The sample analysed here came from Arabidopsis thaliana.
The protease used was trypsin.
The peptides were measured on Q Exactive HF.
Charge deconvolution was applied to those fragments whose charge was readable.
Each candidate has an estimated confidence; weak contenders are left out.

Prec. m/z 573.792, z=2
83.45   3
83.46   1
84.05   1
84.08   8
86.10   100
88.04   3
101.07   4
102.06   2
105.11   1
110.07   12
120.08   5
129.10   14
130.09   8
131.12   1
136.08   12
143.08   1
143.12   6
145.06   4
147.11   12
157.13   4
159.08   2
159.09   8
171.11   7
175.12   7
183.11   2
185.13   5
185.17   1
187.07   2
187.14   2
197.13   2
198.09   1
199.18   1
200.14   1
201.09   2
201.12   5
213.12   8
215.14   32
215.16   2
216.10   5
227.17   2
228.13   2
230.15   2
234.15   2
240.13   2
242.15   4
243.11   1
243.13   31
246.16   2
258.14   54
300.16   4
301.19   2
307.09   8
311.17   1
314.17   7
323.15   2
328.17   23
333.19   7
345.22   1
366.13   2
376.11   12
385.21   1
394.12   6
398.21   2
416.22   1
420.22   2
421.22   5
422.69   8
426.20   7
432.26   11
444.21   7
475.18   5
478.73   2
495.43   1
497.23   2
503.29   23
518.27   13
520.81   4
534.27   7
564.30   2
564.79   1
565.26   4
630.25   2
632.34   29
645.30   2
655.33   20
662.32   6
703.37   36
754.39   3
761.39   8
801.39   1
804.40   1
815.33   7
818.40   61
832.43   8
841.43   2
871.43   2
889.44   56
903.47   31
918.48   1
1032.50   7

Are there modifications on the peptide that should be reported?
No reportable modification.

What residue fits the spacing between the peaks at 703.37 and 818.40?
They sit 115.03 apart, and that matches aspartate (D) (residue mass 115.03).

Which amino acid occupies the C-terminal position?
Arginine (R).

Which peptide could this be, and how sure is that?
1. SGLADAEASVAR (99%)

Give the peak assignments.
- imm. L/I, 86.10
- y8, 818.40
- y9, 889.44
- b3, 258.14
- y7, 703.37
- y6, 632.34
- y5, 503.29
- y4, 432.26
- b5, 444.21
- internal GL, 171.11
- b5-H2O, 426.20
- y1, 175.12
- internal GL-CO, 143.12
- internal LA, 185.13
- internal LAD, 300.16
- b2, 145.06
- internal LA-CO, 157.13
- internal GLA, 242.15
- imm. D, 88.04
- b3-H2O, 240.13
- y2, 246.16
- internal AD, 187.07
- internal AS, 159.08
- a3, 230.15
- imm. E, 102.06
- y9-H2O, 871.43
- internal AE, 201.09
- b6-H2O, 497.23
- y3, 345.22
- imm. E-H2O, 84.05
- p-H2O²⁺, 564.79

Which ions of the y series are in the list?
y1, y2, y3, y4, y5, y6, y7, y8 and y9.

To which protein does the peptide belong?
Hsp70-Hsp90 organizing protein 1 (HOP1, Q9LNB6), residues 108 to 119; it is shared, with other genes numbering 1.

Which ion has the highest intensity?
Peak m/z 86.10 -> imm. L/I: the immonium ion of leucine or isoleucine.